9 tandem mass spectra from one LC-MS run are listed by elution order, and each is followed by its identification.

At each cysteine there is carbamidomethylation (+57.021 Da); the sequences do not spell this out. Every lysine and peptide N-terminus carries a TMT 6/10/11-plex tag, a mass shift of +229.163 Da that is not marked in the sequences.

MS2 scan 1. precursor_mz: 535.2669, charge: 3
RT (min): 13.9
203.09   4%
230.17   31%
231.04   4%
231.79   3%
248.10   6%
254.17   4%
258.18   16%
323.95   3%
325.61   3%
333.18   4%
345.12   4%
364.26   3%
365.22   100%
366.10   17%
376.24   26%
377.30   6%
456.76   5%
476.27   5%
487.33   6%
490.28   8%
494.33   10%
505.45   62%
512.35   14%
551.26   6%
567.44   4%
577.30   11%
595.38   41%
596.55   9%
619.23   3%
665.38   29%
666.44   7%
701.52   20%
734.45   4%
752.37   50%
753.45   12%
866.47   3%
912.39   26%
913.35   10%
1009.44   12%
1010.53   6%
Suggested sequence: TTYPCSCEK
How sure: 0.98
Source protein: CD82 antigen (Cd82, P40237)
Observed mass: 1602.779 Da
Fragment ions: {"y6++ or y2": 505.45, "y4": 752.37, "b3": 595.38, "y3": 665.38, "y5": 912.39, "y1": 376.24, "y6": 1009.44, "y4 13C": 753.45, "b3-H2O": 577.30, "y5 13C": 913.35, "b3 13C": 596.55, "y3 13C": 666.44, "y2-H2O": 487.33, "y1 13C": 377.30, "y6 13C": 1010.53, "y5++": 456.76, "a3": 567.44, "y3++": 333.18, "y4-H2O": 734.45}

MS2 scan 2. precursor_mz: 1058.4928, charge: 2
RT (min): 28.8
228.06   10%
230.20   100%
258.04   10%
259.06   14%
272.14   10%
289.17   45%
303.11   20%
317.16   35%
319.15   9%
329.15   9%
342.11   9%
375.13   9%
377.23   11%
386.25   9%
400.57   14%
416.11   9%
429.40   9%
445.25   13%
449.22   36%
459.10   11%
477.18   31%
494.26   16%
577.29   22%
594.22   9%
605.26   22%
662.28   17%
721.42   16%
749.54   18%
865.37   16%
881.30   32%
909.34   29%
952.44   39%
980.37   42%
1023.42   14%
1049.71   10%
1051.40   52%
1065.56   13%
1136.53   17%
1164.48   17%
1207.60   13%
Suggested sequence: SCQGSCAALSGLTGCTTR
How sure: 0.99
Source protein: Mucin-2 (Fcgbp, E9Q9C6)
Observed mass: 2114.971 Da
Fragment ions: {"b8": 1051.40, "a1": 289.17, "b7": 980.37, "y9": 952.44, "a2": 449.22, "b1": 317.16, "a6": 881.30, "b2": 477.18, "b6": 909.34, "b3": 605.26, "a3": 577.29, "b4": 662.28, "y11": 1136.53, "b9": 1164.48, "y8": 865.37, "a8": 1023.42, "y2-NH3": 259.06, "y10": 1065.56, "y12": 1207.60, "b2-H2O": 459.10, "y3": 377.23, "precursor-H2O++": 1049.71, "y2-H2O": 258.04, "y5": 594.22}

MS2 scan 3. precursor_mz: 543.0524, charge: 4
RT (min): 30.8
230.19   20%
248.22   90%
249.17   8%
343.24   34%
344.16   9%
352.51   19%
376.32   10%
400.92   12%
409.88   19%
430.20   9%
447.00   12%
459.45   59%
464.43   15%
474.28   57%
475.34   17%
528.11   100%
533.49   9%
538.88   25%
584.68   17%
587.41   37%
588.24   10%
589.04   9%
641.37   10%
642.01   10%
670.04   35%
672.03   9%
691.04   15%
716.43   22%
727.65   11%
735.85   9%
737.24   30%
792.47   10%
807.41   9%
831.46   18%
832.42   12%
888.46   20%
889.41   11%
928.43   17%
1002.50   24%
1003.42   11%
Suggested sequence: SAAEM[+15.9949]VELYVDLINK
How sure: 0.90
Source protein: Enolase 4 (Eno4, Q8C042)
Observed mass: 2168.180 Da
Fragment ions: {"b3": 459.45, "b10++": 670.04, "y4": 716.43, "b14-H2O++": 888.46, "y5": 831.46, "y5 13C": 832.42, "b11++": 727.65, "y1": 376.32}

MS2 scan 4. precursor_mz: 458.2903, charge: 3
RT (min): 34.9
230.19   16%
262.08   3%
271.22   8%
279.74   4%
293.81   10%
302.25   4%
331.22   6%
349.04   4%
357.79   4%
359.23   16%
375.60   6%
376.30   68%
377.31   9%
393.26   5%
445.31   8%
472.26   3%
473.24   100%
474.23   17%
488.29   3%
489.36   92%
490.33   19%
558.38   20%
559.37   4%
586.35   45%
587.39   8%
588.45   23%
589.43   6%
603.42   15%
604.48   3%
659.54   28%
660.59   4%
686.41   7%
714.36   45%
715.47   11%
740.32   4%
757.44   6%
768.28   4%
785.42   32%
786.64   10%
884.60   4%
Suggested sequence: ENLQAVLK
How sure: 0.99
Observed mass: 1371.849 Da
Fragment ions: {"b2": 473.24, "y2": 489.36, "y1": 376.30, "b4": 714.36, "b3": 586.35, "b5": 785.42, "y4": 659.54, "y3": 588.45, "a3": 558.38, "y2 13C": 490.33, "b2 13C": 474.23, "b1": 359.23, "b4 13C": 715.47, "b3++": 293.81, "y1 13C": 377.31, "b3 13C": 587.39, "a2": 445.31, "y3 13C": 589.43, "a1": 331.22, "b5++": 393.26, "b6": 884.60, "y4 13C": 660.59, "b4++": 357.79, "y2-NH3": 472.26}

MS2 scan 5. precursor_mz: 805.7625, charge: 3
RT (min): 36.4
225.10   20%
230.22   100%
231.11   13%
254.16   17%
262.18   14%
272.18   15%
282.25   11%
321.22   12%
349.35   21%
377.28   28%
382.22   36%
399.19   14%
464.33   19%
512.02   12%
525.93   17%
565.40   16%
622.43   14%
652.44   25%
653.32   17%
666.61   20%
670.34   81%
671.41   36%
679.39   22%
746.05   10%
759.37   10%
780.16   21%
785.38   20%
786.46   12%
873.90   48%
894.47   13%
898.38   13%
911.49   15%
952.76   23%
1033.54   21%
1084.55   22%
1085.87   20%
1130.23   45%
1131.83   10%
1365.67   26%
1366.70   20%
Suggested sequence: FSTGGTNRPAIWIDTGIHSR
How sure: 0.99
Source protein: Carboxypeptidase A1 (Cpa1, Q7TPZ8)
Observed mass: 2414.266 Da
Fragment ions: {"y6": 670.34, "b14++": 873.90, "y3-NH3": 382.22, "y6 13C": 671.41, "b1": 377.28, "y12": 1365.67, "y6-H2O": 652.44, "b16++": 952.76, "y9": 1084.55, "b5": 679.39, "b8-NH3": 1033.54, "y7": 785.38, "y12 13C": 1366.70, "b11++": 666.61, "b2": 464.33, "b8++": 525.93, "b3": 565.40, "y2": 262.18, "y3": 399.19, "b4": 622.43, "b7": 894.47, "y8": 898.38, "y7 13C": 786.46, "b12++": 759.37}

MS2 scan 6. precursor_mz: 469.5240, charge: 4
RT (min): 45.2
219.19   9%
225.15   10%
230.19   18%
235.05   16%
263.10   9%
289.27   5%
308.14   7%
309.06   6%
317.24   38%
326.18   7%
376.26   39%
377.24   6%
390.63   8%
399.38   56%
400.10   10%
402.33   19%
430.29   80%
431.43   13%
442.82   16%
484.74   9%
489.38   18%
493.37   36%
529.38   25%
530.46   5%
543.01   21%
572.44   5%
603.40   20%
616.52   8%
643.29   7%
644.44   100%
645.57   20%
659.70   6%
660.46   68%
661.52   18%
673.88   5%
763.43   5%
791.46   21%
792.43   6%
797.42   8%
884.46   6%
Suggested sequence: SIVDFVTSHGNIK
How sure: 0.99
Source protein: Carboxypeptidase A1 (Cpa1, Q7TPZ8)
Observed mass: 1874.067 Da
Fragment ions: {"b4": 644.44, "b2": 430.29, "y4": 660.46, "y5++": 399.38, "y1": 376.26, "b1": 317.24, "y7++": 493.37, "b3": 529.38, "y8++": 543.01, "b5": 791.46, "y3": 603.40, "b4 13C": 645.57, "a2": 402.33, "y4 13C": 661.52, "y2": 489.38, "y6++": 442.82, "b2 13C": 431.43, "y9++": 616.52, "y5": 797.42, "y6": 884.46, "b5 13C": 792.43, "y1 13C": 377.24, "a1": 289.27, "y10++": 673.88, "a5": 763.43, "b3 13C": 530.46}

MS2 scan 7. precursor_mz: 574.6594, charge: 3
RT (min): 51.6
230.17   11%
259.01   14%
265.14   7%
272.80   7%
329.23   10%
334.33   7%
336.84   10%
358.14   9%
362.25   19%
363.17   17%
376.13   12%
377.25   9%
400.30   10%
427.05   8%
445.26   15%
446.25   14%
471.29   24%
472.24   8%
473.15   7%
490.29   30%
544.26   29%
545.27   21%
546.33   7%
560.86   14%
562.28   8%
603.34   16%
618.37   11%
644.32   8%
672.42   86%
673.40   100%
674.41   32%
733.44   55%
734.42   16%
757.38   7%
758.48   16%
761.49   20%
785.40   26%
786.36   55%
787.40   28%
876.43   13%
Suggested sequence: VAAFDLDGTLITTR
How sure: 0.99
Source protein: Bifunctional polynucleotide phosphatase/kinase (Pnkp, Q9JLV6)
Observed mass: 1720.956 Da
Fragment ions: {"b11++": 673.40, "b5": 733.44, "y4": 490.29, "b3": 471.29, "y7": 761.49, "y5": 603.34, "b5 13C": 734.42, "y8": 876.43, "b4": 618.37, "b1": 329.23, "b2": 400.30}

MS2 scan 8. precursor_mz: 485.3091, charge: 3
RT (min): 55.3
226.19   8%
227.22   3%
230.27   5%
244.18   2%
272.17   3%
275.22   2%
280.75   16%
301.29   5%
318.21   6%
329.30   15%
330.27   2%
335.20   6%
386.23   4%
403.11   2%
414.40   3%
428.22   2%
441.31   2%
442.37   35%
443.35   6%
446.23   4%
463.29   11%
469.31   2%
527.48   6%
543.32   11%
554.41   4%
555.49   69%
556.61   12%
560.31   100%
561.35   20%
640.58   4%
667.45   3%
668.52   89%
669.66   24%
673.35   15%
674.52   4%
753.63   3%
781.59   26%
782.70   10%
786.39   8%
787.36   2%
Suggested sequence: VLILIIPQCR
How sure: 0.99
Source protein: Alcohol dehydrogenase 6A (class V) (Adh6a, E9Q5Z6)
Observed mass: 1452.905 Da
Fragment ions: {"y4": 560.31, "b4": 668.52, "b3": 555.49, "b2": 442.37, "b5": 781.59, "b4 13C": 669.66, "y4 13C": 561.35, "y4++": 280.75, "b1": 329.30, "y5": 673.35, "b3 13C": 556.61, "y4-NH3": 543.32, "y3": 463.29, "b5 13C": 782.70, "y6": 786.39, "b2 13C": 443.35, "a3": 527.48, "y2-NH3": 318.21, "y2": 335.20, "a1": 301.29, "y3-NH3": 446.23, "y5 13C": 674.52, "a2": 414.40, "y6 13C": 787.36}

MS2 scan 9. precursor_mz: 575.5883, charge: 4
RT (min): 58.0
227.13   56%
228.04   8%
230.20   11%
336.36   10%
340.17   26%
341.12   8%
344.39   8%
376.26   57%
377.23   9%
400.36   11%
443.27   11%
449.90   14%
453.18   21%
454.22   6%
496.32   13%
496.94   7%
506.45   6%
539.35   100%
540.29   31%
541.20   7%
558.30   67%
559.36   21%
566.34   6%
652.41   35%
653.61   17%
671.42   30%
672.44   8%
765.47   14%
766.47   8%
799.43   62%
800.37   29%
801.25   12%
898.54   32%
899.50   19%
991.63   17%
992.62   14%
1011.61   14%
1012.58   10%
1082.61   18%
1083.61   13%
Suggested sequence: NVDLQVLAPEPELLYK
How sure: 0.99
Source protein: Polymeric immunoglobulin receptor (Pigr, O70570)
Observed mass: 2298.324 Da
Fragment ions: {"y2": 539.35, "b3": 558.30, "b5": 799.43, "y1": 376.26, "y3": 652.41, "b6": 898.54, "y2 13C": 540.29, "b4": 671.42, "b5 13C": 800.37, "b3 13C": 559.36, "b6 13C": 899.50, "b8": 1082.61, "y6": 991.63, "y3 13C": 653.61, "b6++": 449.90, "b7": 1011.61, "y4": 765.47, "b8 13C": 1083.61, "y6++": 496.32, "b2": 443.27, "b5++": 400.36, "b7 13C": 1012.58, "b4++": 336.36, "y1 13C": 377.23, "b4 13C": 672.44, "y4 13C": 766.47, "b7++": 506.45}

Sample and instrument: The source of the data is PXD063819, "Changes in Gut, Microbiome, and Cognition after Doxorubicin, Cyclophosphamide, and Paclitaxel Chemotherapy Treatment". Taxonomy: Mus musculus. Peptides were generated by digestion with trypsin. Acquisition was done on Orbitrap Eclipse. Fragments were measured at unit resolution, so match them within 0.5 m/z.